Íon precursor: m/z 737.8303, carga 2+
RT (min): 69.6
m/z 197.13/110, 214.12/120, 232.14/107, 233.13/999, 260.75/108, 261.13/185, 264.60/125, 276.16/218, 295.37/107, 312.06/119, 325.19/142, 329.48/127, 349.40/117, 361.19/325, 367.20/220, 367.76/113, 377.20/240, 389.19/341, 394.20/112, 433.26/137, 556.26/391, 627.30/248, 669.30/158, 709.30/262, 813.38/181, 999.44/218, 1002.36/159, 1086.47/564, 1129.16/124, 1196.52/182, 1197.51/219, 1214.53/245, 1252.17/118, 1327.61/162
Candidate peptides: no confident match
Observed mass: 1473.646 Da

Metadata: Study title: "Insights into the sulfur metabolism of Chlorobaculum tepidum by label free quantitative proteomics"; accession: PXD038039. The analysed material came from Chlorobaculum tepidum TLS. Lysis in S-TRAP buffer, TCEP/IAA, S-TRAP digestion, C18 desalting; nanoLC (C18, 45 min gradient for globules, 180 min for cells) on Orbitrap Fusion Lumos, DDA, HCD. Sample details: material: whole cell lysate; time: 40 hours post incubation. Cleavage enzyme: trypsin. The experiment used HCD for fragmentation.